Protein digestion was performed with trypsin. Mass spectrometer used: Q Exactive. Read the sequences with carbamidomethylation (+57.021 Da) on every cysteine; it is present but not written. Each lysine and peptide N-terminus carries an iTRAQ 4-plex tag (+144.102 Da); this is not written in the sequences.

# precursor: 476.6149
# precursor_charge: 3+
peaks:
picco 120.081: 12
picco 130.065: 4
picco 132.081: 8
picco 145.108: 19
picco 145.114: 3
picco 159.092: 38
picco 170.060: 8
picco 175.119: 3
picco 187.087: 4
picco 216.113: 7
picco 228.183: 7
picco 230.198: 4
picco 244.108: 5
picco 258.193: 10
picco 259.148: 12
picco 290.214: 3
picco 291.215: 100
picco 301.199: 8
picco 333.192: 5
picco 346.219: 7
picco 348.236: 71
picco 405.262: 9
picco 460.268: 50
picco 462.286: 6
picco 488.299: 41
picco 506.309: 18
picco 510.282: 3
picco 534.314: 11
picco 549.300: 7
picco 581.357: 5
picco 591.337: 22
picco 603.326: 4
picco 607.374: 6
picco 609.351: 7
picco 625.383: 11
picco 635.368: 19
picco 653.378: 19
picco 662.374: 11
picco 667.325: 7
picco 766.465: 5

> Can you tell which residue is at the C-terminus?
The residue is lysine (K).

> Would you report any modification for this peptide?
None to report.

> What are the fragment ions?
y1: 291.215
y2: 348.236
y3: 534.314
y4: 591.337
y5: 662.374
b1: 258.193
b2: 405.262
b3: 506.309
b4: 653.378
b5: 766.465
y3-NH3(2+): 259.148
b3-H2O: 488.299
b4-H2O: 635.368
a1: 230.198
a4: 625.383
int GW-CO: 216.113
int GW: 244.108
imm(F): 120.081
imm(W): 159.092
whole tag: 145.108

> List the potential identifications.
LFTFIAGWGK
Confidence in the match: very high

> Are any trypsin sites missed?
The peptide contains none.